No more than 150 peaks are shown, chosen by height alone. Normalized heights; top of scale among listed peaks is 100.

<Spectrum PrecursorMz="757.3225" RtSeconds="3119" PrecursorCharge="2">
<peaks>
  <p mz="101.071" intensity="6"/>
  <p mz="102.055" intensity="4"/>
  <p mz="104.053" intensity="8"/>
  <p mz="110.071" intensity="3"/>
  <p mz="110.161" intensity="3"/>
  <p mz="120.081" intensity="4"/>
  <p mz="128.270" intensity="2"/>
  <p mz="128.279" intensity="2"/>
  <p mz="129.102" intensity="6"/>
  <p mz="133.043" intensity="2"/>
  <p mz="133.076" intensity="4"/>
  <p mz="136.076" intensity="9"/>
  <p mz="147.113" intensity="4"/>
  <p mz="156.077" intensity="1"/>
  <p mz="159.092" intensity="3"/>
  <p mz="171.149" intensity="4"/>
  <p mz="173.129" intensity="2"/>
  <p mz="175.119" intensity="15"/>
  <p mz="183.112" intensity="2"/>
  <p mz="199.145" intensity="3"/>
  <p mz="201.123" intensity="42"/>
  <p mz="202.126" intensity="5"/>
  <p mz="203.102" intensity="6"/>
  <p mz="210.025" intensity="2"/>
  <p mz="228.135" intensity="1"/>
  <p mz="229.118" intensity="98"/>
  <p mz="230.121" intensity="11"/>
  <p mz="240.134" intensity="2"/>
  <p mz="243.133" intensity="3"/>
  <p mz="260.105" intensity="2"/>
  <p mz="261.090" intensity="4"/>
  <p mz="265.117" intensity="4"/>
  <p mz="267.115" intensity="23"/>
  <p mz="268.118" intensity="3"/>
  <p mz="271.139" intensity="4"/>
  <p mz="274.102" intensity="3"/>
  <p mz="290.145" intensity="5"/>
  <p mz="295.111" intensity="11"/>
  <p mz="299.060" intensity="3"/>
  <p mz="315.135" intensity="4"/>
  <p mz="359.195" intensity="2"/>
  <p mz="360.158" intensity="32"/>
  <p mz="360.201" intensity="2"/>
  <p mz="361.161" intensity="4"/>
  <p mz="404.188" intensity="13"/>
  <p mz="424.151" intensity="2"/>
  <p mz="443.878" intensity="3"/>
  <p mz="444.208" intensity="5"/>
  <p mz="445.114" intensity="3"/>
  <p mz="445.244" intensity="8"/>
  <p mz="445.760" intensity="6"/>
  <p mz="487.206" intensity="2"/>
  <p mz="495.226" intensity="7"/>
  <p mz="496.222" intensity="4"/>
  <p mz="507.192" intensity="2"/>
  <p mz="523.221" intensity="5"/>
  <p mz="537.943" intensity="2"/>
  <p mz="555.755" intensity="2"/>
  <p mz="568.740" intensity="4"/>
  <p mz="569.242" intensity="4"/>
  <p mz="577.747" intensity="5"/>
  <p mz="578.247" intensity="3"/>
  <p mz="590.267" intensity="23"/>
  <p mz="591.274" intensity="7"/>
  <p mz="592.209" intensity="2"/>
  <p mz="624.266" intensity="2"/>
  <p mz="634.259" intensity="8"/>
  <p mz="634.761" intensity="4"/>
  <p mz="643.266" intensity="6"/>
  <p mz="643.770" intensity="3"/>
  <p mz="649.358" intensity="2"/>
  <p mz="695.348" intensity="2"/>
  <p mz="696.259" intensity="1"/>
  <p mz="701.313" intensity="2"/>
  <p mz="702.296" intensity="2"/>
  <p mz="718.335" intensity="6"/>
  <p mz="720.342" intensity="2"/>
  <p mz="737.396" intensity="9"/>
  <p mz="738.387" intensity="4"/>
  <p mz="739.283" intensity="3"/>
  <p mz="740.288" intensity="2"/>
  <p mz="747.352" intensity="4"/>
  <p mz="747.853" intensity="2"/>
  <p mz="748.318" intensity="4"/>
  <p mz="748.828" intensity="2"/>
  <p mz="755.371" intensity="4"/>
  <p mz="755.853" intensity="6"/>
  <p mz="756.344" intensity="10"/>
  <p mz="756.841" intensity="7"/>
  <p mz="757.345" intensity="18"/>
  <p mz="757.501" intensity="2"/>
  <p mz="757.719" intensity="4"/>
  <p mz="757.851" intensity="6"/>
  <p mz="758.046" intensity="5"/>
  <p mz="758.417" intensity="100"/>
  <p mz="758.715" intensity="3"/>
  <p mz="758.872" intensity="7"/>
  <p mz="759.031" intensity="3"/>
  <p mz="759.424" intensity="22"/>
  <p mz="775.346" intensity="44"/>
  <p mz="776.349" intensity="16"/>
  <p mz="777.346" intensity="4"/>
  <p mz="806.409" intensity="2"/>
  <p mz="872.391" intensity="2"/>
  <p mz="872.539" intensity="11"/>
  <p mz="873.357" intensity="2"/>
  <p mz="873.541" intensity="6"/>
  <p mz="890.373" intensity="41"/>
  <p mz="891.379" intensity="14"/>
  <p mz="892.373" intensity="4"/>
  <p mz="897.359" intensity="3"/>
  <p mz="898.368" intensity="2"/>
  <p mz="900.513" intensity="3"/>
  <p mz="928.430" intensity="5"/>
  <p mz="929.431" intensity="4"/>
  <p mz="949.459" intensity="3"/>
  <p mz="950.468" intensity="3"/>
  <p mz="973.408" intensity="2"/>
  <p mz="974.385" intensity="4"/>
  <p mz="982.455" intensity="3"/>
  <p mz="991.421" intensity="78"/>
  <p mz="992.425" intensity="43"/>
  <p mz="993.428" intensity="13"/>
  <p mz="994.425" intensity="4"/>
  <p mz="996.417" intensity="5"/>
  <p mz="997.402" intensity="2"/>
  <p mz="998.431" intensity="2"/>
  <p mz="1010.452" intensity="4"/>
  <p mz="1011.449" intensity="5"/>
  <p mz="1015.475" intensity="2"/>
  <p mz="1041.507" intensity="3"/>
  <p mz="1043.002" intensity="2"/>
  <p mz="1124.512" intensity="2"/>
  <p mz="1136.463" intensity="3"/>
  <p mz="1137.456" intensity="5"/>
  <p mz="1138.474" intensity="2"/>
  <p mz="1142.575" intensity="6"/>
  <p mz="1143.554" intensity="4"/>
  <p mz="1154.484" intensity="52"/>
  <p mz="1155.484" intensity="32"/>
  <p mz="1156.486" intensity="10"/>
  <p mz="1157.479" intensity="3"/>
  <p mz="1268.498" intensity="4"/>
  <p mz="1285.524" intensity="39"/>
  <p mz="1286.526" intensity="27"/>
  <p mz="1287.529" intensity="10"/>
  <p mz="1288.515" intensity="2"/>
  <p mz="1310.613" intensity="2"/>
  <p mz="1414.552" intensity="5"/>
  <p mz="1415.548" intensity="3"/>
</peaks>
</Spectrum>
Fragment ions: 175.119 [y1 +R], 290.145 [y2 +D], 404.188 [y3 +N], 590.267 [y4 +W], 775.346 [y6 +GQ], 890.373 [y7 +D], 991.421 [y8 +T], 1154.484 [y9 +Y], 577.747 [y9++], 1285.524 [y10 +M], 643.266 [y10++], 229.118 [b2 +VE], 360.158 [b3 +M], 523.221 [b4 +Y], 624.266 [b5 +T], 973.408 [y8-H2O], 974.385 [y8-NH3], 487.206 [y8-H2O++], 1137.456 [y9-NH3], 568.740 [y9-H2O++], 1268.498 [y10-NH3], 634.259 [y10-H2O++], 201.123 [a2], 495.226 [a4], 748.318 [precursor-H2O++], 261.090 [internal EM], 265.117 [internal YT], 267.115 [internal MY-CO], 274.102 [internal TDG], 295.111 [internal MY], 424.151 [internal EMY], 101.071 [imm Q], 102.055 [imm E], 104.053 [imm M], 136.076 [imm Y], 159.092 [imm W], 202.126 [a2 isotope], 230.121 [b2 isotope], 268.118 [internal MY-CO isotope], 361.161 [b3 isotope], 569.242 [y9-H2O++ isotope], 578.247 [y9++ isotope], 591.274 [y4 isotope], 634.761 [y10-H2O++ isotope], 643.770 [y10++ isotope], 776.349 [y6 isotope], 777.346 [y6 2nd isotope], 891.379 [y7 isotope], 992.425 [y8 isotope], 993.428 [y8 2nd isotope], 994.425 [y8 3rd isotope], 1155.484 [y9 isotope], 1156.486 [y9 2nd isotope], 1286.526 [y10 isotope], 1287.529 [y10 2nd isotope]
Likeliest peptide: VEMYTDGQWNDR (confidence 99%)
Molecular formula: C64H92N18O23S; Calculated monoisotopic mass: 1512.6303 Da; Precursor mass error: +0.1 ppm; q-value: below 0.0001; Neutral mass: 1512.630 Da; Peptide ends: one end was not made by the enzyme; Residues whose order the peaks leave open: V1-E2, G7-Q8

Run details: The sample originates from Homo sapiens. Sample details: material: tracheal aspirate; clinical group: intubated premature infant with lung injury. Proteins were digested with trypsin. The instrument was Q Exactive, and the fragmentation method was HCD.